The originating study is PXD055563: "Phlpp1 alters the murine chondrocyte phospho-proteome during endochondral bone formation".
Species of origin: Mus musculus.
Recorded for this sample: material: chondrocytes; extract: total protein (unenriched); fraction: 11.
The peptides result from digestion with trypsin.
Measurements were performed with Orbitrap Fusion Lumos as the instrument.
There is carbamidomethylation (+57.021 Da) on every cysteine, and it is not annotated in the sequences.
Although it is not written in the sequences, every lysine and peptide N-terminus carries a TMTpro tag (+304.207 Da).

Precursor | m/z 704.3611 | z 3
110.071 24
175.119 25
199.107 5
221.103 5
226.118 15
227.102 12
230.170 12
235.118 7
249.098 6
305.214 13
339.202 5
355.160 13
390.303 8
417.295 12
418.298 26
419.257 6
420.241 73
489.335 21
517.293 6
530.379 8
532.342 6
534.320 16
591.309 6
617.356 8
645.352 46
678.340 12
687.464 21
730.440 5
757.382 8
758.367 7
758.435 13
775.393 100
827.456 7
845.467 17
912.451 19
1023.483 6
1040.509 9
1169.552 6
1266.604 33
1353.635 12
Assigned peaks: y1 at 175.119, y5 at 591.309, y6 at 678.340, y7 at 775.393, y8 at 912.451, y9 at 1040.509, y10 at 1169.552, y11 at 1266.604, y12 at 1353.635, b1 at 420.241, b2 at 517.293, b3 at 645.352, b4 at 758.435, b5 at 845.467, y7-18 at 757.382, y7-17 at 758.367, y9-17 at 1023.483, b5-18 at 827.456, a3 at 617.356, a4 at 730.440, int. PE-28 at 199.107, int. PQ at 226.118, int. PE at 227.102, int. HP at 235.118, int. PQL at 339.202, int. PEQ at 355.160, Imm-H at 110.071, cleaved tag at 305.214
Interpretation: DPQLSPEQHPSSLSER, firm
PTMs: only the fixed ones
Theoretical neutral mass: 2110.0616 Da
Matched intensity: 78%
Bonds covered: 12 of 15
Protein's organism: Mus musculus
Measured neutral mass: 2110.061 Da
Residues the ladder does not order: S12-E15